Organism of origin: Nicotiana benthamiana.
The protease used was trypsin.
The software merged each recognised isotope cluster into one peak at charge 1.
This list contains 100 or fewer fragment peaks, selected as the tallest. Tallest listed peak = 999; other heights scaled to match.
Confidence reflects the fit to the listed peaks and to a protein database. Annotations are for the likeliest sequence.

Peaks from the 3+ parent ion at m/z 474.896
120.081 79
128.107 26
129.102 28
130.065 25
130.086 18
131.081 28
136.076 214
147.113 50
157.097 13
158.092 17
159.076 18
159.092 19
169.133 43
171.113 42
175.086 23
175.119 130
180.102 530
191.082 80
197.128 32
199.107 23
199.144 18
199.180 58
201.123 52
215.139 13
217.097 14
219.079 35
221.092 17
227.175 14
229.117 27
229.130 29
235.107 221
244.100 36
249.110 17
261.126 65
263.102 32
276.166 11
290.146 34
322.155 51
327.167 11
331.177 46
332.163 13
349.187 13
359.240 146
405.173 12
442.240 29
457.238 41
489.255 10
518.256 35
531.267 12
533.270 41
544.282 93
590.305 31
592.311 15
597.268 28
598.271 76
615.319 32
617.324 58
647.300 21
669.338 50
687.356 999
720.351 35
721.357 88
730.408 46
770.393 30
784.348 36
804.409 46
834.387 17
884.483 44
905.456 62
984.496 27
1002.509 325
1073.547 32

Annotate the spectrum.
147.113 [y1 +K], 804.409 [y7], 905.456 [y8 +T], 1002.509 [y9 +P], 1073.547 [y10 +A], 263.102 [b2 +DF], 129.102 [y1-18], 130.086 [y1-17], 984.496 [y9-18], 235.107 [a2], 120.081 [immonium F]

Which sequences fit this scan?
{"DFSAPTGEDKLDK": "99%"}

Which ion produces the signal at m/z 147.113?
The peak at m/z 147.113 is assigned to y1, which represents the last residue (K), charge 1+.

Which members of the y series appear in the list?
y1, y7, y8, y9 and y10.

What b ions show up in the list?
b2.

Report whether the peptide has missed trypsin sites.
Missed after K10; count 1.